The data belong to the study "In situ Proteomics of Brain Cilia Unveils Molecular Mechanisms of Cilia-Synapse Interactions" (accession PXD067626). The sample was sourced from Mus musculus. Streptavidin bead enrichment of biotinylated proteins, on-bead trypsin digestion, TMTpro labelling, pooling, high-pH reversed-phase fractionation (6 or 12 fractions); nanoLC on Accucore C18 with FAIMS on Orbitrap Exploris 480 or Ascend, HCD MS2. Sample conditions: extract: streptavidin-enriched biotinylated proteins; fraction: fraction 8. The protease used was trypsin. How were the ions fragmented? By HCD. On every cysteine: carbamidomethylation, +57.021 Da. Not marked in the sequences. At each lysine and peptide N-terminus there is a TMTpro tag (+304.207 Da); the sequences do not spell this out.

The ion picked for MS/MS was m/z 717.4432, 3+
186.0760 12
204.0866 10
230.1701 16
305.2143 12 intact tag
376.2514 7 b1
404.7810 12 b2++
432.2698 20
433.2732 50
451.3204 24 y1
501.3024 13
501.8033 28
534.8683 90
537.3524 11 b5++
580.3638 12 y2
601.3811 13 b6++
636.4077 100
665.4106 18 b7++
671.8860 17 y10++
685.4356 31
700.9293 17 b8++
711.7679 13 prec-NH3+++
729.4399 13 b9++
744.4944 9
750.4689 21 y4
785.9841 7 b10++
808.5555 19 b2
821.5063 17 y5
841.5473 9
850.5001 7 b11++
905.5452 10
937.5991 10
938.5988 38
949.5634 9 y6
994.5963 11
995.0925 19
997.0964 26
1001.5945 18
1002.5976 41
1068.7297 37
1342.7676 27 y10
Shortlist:
1. AKPPAQQAGLEK (firm)
Mods: only the fixed ones | Chemical formula: C78[13C]21H167N19[15N]6O26 | Theoretical neutral mass: 2149.3041 Da | Error: +1.7 ppm | Share of listed intensity explained: 32% | Bonds covered: 9 of 11 | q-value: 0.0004 | Protein's organism: Mus musculus | Observed mass: 2149.308 Da | Specificity: one end was not made by the enzyme | Order not fixed by the main ion series: P3-A5